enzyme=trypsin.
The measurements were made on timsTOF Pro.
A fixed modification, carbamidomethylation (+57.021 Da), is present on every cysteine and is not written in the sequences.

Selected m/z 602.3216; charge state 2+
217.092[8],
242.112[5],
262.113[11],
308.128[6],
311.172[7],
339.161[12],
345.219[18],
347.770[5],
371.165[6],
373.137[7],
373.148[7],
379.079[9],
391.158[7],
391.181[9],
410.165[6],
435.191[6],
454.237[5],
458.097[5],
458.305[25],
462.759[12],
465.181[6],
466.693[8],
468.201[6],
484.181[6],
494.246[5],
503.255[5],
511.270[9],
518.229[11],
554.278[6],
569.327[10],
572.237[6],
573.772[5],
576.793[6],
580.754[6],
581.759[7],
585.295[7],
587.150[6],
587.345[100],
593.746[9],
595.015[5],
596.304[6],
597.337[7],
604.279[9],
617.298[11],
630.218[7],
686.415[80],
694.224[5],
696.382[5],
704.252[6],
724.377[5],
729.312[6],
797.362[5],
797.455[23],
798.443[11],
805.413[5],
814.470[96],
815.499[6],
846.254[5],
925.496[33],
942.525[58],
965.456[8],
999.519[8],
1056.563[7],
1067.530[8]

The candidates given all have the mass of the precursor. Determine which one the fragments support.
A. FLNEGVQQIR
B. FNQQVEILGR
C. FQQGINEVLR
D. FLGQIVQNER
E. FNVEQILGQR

FNQQVEILGR, option B.

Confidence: near certain
Explained peaks: y_3 at 345.219, y_4 at 458.305, y_5 at 587.345, y_6 at 686.415, y_7 at 814.470, y_8 at 942.525, y_9 at 1056.563, b_2 at 262.113, b_4 at 518.229, b_5 at 617.298, y_5-H2O at 569.327, y_7-NH3 at 797.455, y_8-NH3 at 925.496, y_8-H2O²⁺ at 462.759, b_3-NH3 at 373.148, b_6-NH3 at 729.312, NQQ internal at 371.165